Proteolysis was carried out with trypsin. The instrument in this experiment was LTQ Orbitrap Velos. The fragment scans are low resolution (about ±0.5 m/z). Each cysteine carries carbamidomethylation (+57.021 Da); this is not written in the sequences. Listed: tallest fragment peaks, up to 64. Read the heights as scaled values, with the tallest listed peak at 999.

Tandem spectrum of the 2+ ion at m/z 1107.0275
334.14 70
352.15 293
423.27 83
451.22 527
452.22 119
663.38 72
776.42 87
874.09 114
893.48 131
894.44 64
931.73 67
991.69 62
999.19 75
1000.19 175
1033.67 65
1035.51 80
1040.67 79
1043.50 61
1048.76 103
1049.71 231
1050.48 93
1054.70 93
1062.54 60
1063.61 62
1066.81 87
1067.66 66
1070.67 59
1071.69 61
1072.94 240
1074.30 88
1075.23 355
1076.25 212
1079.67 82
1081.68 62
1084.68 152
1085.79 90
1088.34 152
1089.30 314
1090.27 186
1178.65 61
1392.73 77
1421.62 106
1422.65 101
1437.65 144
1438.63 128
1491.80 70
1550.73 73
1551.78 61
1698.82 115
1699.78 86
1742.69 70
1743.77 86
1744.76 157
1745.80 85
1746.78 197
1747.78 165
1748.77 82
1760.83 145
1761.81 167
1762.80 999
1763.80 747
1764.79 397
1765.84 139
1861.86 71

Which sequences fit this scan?
DVHVPDIGSDEVEVTEVM[+15.9949]VK [firm]

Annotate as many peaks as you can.
y16 1762.80, y16 iso1 1763.80, b4 451.22, b3 352.15, y19++ or y9 1049.71, y18++ 1000.19, y16-H2O 1744.76, y13 1437.65, y13 iso1 1438.63, b4 iso1 452.22, b7 776.42, a4 423.27, b10 1035.51, y19-H2O++ 1040.67, b13 1392.73, y14 1550.73, b6 663.38, y17 1861.86, b14 1491.80, b3-H2O 334.14, y17++ 931.73, y14 iso1 1551.78, y10 1178.65

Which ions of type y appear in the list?
y10, y13, y14, y16, y17 and y18.

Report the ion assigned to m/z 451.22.
m/z 451.22 is labelled b4, which refers to the first 4 residues (DVHV), charge 1+.

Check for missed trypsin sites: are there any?
No.